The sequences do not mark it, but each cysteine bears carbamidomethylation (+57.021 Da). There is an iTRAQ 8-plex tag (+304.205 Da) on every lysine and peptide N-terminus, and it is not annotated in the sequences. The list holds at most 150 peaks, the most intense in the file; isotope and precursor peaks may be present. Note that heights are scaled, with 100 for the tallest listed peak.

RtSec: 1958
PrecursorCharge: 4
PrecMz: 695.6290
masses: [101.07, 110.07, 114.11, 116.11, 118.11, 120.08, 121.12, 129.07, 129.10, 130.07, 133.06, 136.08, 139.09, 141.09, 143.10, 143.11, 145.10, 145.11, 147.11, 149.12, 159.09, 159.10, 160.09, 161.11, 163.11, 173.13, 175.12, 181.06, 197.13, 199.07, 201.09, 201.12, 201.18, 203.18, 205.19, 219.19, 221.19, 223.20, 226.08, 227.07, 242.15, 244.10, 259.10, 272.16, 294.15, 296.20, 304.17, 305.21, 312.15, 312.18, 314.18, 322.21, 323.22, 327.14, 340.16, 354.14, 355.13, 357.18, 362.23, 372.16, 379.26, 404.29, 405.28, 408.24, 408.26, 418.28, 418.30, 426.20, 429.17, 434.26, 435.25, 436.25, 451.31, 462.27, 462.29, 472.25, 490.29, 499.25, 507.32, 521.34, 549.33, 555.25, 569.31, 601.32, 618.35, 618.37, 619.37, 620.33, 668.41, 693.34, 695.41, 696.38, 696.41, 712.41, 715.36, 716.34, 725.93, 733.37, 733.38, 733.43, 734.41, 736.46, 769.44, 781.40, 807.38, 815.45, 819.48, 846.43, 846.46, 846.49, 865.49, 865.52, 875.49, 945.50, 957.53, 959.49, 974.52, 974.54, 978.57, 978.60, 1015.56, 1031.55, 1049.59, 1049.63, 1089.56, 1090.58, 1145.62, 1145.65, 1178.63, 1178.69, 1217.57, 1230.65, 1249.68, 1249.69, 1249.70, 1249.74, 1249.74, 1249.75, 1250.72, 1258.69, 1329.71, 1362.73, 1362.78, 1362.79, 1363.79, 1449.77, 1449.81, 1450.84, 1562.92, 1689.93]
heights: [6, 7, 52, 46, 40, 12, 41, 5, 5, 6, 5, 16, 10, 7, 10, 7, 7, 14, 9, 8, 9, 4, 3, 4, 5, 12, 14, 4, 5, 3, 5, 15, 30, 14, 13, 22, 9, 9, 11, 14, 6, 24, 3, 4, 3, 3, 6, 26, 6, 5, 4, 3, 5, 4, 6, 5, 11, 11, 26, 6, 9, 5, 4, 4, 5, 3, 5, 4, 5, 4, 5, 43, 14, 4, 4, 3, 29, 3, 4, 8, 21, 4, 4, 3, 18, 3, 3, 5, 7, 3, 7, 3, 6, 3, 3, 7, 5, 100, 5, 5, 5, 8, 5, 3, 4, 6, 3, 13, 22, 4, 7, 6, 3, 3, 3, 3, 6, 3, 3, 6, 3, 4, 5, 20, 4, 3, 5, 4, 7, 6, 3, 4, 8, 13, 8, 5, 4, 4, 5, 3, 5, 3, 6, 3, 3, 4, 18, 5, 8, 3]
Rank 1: GQQDIQDQLSLAEALEKER
Probability: 99%
Other contenders: none
Explained intensity: 31%
Backbone bonds with an ion: 18 of 18
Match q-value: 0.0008
Protein's organism: Felis catus
Order not fixed by the main ion series: none
Labelled peaks: 101.07 imm(Q) | 114.11 tag reporter | 116.11 tag reporter | 118.11 tag reporter | 175.12 y1 | 272.16 int(SLA) | 304.17 y2 | 305.21 whole tag | 357.18 int(QDI) | 362.23 b1 | 462.29 a2 | 490.29 b2 | 601.32 b3-NH3 | 618.35 b3 | 715.36 b4-H2O | 733.38 b4 | 736.46 y3 | 846.46 b5 | 865.52 y4 | 974.52 b6 | 978.60 y5 | 1015.56 y15-NH3²⁺ | 1049.63 y6 | 1089.56 b7 | 1145.62 y17²⁺ | 1178.69 y7 | 1249.70 y8 | 1362.78 y9 | 1363.79 y9+i | 1449.81 y10 | 1562.92 y11

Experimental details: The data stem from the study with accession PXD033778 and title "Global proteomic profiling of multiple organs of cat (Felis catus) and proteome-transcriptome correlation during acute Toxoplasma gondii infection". The sample is from Felis catus. Recorded for this sample: time: 7 days post-infection. Enzymatic digestion was performed using trypsin. For these measurements the instrument was TripleTOF 5600.